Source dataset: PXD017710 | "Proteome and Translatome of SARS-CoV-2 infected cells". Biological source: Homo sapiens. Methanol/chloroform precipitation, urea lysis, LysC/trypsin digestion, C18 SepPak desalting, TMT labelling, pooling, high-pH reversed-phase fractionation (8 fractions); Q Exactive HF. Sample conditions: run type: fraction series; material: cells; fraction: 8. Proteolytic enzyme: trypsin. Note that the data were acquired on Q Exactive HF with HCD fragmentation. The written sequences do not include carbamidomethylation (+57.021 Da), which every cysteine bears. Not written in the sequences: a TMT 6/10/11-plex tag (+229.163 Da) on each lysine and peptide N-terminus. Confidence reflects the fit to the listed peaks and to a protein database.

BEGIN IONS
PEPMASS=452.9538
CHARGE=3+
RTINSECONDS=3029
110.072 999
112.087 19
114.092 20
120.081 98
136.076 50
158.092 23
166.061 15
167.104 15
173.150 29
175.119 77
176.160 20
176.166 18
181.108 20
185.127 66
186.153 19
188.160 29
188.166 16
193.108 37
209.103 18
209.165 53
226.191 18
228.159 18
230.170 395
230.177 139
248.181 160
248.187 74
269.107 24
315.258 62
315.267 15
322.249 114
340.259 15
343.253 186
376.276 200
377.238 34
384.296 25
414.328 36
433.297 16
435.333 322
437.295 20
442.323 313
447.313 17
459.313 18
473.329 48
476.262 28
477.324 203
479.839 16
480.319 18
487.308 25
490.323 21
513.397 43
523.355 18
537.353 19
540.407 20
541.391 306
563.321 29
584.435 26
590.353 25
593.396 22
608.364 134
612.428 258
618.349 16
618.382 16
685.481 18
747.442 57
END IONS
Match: LVVAHMTK - firm
Mods: only the fixed ones | Monoisotopic mass: 1355.8365 Da | Mass error: +2.3 ppm | Matched intensity: 63% | Stretches of unproven order: none
Peaks accounted for: 110.072 imm. H; 181.108 int(AH-28); 209.103 int(AH); 230.170 cleaved tag; 269.107 int(HM); 315.258 a1; 343.253 b1; 376.276 y1; 414.328 a2; 442.323 b2; 459.313 y2-18; 477.324 y2; 513.397 a3; 541.391 b3; 584.435 a4; 590.353 y3-18; 608.364 y3; 612.428 b4